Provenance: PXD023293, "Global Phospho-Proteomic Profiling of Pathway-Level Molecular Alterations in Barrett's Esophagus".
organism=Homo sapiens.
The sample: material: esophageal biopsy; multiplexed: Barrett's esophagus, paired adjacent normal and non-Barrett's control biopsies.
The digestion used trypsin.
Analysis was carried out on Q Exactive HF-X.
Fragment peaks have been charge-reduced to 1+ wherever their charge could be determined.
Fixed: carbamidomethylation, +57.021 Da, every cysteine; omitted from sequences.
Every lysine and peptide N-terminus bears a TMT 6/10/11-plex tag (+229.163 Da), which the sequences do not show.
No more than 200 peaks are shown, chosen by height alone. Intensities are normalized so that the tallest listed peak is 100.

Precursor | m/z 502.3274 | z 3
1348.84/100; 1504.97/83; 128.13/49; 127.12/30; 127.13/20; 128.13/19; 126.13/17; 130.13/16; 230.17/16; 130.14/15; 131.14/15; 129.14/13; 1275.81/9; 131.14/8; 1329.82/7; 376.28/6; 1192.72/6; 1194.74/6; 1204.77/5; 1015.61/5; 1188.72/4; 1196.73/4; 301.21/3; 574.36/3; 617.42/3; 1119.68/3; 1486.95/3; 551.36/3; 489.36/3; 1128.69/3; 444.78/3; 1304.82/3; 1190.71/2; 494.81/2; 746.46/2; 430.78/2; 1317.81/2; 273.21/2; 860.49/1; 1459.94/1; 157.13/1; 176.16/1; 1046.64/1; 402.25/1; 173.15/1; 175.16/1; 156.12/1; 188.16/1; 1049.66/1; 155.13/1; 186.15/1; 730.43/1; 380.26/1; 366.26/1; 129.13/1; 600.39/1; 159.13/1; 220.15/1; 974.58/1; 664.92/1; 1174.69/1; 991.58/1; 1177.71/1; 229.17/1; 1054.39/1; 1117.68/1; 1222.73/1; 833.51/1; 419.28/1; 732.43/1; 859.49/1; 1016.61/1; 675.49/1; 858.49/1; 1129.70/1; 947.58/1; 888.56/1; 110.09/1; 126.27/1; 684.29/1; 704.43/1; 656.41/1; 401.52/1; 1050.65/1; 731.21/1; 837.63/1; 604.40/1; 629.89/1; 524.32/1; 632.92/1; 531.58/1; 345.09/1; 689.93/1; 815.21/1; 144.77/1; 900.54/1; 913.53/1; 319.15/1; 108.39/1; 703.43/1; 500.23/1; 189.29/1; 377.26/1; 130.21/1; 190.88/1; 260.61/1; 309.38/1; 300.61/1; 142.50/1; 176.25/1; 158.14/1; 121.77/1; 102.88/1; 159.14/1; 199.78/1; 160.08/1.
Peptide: ATKEQLK, 90%
Modified residues: only the fixed ones; Formula: C59[13C]12H124N13[15N]3O18; Mass error: +0.7 ppm; Bonds covered: 6 of 6; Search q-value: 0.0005; Protein match: Albumin (ALB, P02768); Position in protein: 563-569; Protein's organism: Homo sapiens; Neutral mass: 1503.960 Da
Fragment annotation: reporter at 126.13, reporter at 127.12, reporter at 127.13, reporter at 128.13, reporter at 128.13, reporter at 129.13, reporter at 129.14, reporter at 130.13, reporter at 130.14, reporter at 131.14, reporter at 131.14, intact tag at 230.17, a1 at 273.21, b1 at 301.21, y1 at 376.28, b3^2 at 380.26, b2 at 402.25, b4^2 at 444.78, y2 at 489.36, y3-17 at 600.39, y3 at 617.42, y4 at 746.46, b4 at 888.56, y6 at 1204.77, precursor at 1504.97